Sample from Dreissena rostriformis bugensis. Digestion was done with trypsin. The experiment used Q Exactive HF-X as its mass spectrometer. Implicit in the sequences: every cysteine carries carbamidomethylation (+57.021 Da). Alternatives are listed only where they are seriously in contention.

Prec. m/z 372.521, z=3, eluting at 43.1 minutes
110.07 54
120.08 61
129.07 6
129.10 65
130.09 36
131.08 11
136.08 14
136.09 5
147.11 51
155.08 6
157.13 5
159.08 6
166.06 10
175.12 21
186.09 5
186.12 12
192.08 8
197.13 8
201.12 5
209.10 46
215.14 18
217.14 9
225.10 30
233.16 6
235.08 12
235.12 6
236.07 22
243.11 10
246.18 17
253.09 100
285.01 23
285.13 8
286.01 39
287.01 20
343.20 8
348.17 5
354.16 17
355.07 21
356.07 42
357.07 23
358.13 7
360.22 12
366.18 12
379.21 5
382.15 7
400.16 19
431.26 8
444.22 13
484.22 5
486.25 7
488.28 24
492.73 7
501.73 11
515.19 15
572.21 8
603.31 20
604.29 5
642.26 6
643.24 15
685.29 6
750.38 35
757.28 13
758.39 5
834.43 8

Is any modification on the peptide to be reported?
Nope.

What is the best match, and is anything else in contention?
LDHFDGANVK
Reliability: 0.99

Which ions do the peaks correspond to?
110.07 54 immonium H
120.08 61 immonium F
129.07 6 unassigned
129.10 65 y1-H2O
130.09 36 y1-NH3
131.08 11 unassigned
136.08 14 unassigned
136.09 5 unassigned
147.11 51 y1
155.08 6 unassigned
157.13 5 unassigned
159.08 6 unassigned
166.06 10 unassigned
175.12 21 unassigned
186.09 5 unassigned
186.12 12 unassigned
192.08 8 unassigned
197.13 8 unassigned
201.12 5 a2
209.10 46 unassigned
215.14 18 unassigned
217.14 9 unassigned
225.10 30 unassigned
233.16 6 unassigned
235.08 12 unassigned
235.12 6 unassigned
236.07 22 unassigned
243.11 10 internal GAN
246.18 17 y2
253.09 100 unassigned
285.01 23 unassigned
285.13 8 unassigned
286.01 39 unassigned
287.01 20 unassigned
343.20 8 y3-NH3
348.17 5 b3-H2O
354.16 17 unassigned
355.07 21 unassigned
356.07 42 unassigned
357.07 23 unassigned
358.13 7 internal DGAN
360.22 12 y3
366.18 12 b3
379.21 5 unassigned
382.15 7 unassigned
400.16 19 internal DHF
431.26 8 y4
444.22 13 y8++
484.22 5 unassigned
486.25 7 unassigned
488.28 24 y5
492.73 7 y9-H2O++
501.73 11 y9++
515.19 15 internal DHFD
572.21 8 unassigned
603.31 20 y6
604.29 5 unassigned
642.26 6 unassigned
643.24 15 unassigned
685.29 6 b6
750.38 35 y7
757.28 13 unassigned
758.39 5 unassigned
834.43 8 unassigned

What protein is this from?
Serine protease K12H4.7 (DPMN_169732, A0A9D4DW26, Dreissena polymorpha), residues 58 to 67.